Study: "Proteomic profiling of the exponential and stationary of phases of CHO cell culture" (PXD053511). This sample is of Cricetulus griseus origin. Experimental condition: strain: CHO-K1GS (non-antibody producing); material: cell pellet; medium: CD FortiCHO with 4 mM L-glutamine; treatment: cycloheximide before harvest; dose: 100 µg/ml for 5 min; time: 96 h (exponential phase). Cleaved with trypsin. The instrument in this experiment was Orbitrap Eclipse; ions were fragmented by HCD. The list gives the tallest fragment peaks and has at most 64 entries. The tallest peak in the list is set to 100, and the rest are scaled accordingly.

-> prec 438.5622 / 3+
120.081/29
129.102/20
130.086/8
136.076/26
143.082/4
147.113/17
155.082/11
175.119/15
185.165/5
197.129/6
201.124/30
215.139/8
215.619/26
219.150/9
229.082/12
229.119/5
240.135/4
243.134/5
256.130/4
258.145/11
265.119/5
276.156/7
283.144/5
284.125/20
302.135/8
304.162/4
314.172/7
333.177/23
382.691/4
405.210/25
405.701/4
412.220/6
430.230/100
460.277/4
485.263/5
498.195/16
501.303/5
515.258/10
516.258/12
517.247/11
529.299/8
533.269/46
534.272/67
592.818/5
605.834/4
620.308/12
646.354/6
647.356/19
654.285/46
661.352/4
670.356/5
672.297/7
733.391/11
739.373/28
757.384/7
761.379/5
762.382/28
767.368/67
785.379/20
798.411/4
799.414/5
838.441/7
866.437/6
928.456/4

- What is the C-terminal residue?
  It is lysine (K).

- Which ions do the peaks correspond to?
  [(129.102, "y1-H2O"), (130.086, "y1-NH3"), (147.113, "y1"), (215.619, "y4^2+"), (258.145, "y2-H2O"), (276.156, "y2"), (284.125, "internal PGE"), (333.177, "y3"), (412.220, "y4-H2O"), (430.230, "y4"), (498.195, "b4-H2O"), (529.299, "y5"), (592.818, "y11^2+"), (654.285, "b6-H2O"), (672.297, "b6"), (757.384, "a7"), (767.368, "b7-H2O"), (785.379, "b7"), (866.437, "b8-H2O")]

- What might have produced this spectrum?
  {"EDDRVGLVPGEK": 0.99}

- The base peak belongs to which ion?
  The annotation at m/z 430.230 is y4, which stands for the last 4 residues (PGEK), charge 1+.